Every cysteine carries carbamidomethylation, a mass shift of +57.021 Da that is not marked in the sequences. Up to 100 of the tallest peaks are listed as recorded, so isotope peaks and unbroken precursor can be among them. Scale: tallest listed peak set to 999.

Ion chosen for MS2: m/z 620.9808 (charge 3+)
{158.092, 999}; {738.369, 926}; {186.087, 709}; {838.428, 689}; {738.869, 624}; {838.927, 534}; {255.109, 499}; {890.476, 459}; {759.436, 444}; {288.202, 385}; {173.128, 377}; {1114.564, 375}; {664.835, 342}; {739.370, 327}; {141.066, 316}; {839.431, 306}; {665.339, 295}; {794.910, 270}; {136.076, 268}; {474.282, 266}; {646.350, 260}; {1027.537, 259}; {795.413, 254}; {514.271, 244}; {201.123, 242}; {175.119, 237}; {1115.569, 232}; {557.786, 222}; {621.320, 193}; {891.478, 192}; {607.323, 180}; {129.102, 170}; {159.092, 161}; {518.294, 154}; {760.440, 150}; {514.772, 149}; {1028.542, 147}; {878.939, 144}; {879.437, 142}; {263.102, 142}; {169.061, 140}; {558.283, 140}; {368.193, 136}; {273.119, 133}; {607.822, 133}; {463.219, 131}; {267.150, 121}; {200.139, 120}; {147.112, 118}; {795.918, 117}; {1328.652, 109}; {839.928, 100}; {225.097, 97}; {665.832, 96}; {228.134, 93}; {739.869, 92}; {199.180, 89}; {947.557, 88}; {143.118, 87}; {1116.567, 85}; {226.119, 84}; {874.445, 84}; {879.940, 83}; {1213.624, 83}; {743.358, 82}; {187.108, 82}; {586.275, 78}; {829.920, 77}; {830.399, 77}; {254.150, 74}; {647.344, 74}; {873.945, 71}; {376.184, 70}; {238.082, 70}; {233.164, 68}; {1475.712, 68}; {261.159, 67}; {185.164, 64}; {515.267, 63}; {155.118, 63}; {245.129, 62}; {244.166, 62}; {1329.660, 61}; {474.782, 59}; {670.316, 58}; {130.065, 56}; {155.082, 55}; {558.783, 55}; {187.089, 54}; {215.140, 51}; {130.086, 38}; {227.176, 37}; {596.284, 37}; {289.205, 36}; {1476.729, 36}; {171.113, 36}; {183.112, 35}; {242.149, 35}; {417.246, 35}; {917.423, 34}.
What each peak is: 158.092 -> a(2) | 169.061 -> b(2)-NH3 | 173.128 -> internal-SI-CO | 175.119 -> y(1) | 183.112 -> internal-SI-H2O | 186.087 -> b(2) | 187.089 -> b(2) iso1 | 187.108 -> internal-VS | 201.123 -> internal-SI | 225.097 -> internal-SH | 233.164 -> internal-IF-CO | 242.149 -> internal-LQ | 255.109 -> b(3)-H2O | 261.159 -> internal-IF | 263.102 -> internal-FD | 273.119 -> b(3) | 288.202 -> y(2) | 289.205 -> y(2) iso1 | 368.193 -> b(4)-H2O | 376.184 -> internal-IFD | 417.246 -> y(3) | 463.219 -> internal-SIFD | 514.271 -> y(8)²⁺ | 514.772 -> y(8)²⁺ iso1 | 515.267 -> b(5)-H2O | 518.294 -> y(4) | 557.786 -> y(9)²⁺ | 558.283 -> y(9)²⁺ iso1 | 558.783 -> y(9)²⁺ iso2 | 607.323 -> y(10)²⁺ | 607.822 -> y(10)²⁺ iso1 | 646.350 -> y(5) | 664.835 -> y(11)²⁺ | 665.339 -> y(11)²⁺ iso1 | 738.369 -> y(12)²⁺ | 738.869 -> y(12)²⁺ iso1 | 739.370 -> y(12)²⁺ iso2 | 739.869 -> y(12)²⁺ iso3 | 759.436 -> y(6) | 760.440 -> y(6) iso1 | 794.910 -> y(13)²⁺ | 795.413 -> y(13)²⁺ iso1 | 795.918 -> y(13)²⁺ iso2 | 829.920 -> y(14)-NH3²⁺ | 838.428 -> y(14)²⁺ | 838.927 -> y(14)²⁺ iso1 | 839.431 -> y(14)²⁺ iso2 | 839.928 -> y(14)²⁺ iso3 | 873.945 -> y(15)²⁺ | 874.445 -> y(15)²⁺ iso1 | 890.476 -> y(7) | 891.478 -> y(7) iso1 | 1027.537 -> y(8) | 1028.542 -> y(8) iso1 | 1114.564 -> y(9) | 1115.569 -> y(9) iso1 | 1116.567 -> y(9) iso2 | 1213.624 -> y(10) | 1328.652 -> y(11) | 1329.660 -> y(11) iso1
Possible peptides:
1. NASIFDVSHMLQTEIR: 99%
Modifications: none
Monoisotopic mass: 1859.9200 Da
Error: +0.3 ppm
Explained intensity: 78%
Bonds covered: 15 of 15
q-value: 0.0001

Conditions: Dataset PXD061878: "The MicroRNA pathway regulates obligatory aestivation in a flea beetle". Origin (species): Psylliodes chrysocephalus. Sample details: material: whole body, adult females (pool of 4). The protein sample was treated with trypsin for digestion. Recorded with HCD fragmentation (instrument: Q Exactive).